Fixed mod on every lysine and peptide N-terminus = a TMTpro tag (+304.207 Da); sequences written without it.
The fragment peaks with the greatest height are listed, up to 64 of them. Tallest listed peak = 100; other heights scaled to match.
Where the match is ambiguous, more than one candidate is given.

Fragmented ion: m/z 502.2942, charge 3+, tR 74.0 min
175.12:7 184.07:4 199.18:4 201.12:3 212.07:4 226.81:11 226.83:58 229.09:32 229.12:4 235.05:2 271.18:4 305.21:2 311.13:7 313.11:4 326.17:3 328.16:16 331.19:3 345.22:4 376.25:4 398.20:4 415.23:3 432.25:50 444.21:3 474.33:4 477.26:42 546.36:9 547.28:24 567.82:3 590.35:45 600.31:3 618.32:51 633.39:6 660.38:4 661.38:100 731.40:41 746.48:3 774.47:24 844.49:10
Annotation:
- 661.38: b4
- 618.32: y6
- 432.25: y4
- 590.35: b3
- 477.26: b2
- 731.40: y7
- 774.47: b5
- 547.28: y5
- 844.49: y8
- 175.12: y1
- 633.39: a4
- 271.18: y2-NH3
- 345.22: y3
- 229.12: internal DI
- 201.12: internal DI-CO
- 415.23: y4-NH3
- 746.48: a5
- 600.31: y6-H2O
- 305.21: cleaved tag
Top candidate: GDIAILADSGIR
Certainty: confident, 99%
Mods: only the fixed ones; Chemical formula: C59[13C]7H114N16[15N]2O21; Calculated monoisotopic mass: 1503.8581 Da; Precursor error: +1.7 ppm; Cleavages seen: 9 of 11; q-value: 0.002; Observed mass: 1503.861 Da; Residues the ladder does not order: G1-D2, G10-I11

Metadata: The sample was digested using trypsin. MS used: Orbitrap Fusion Lumos.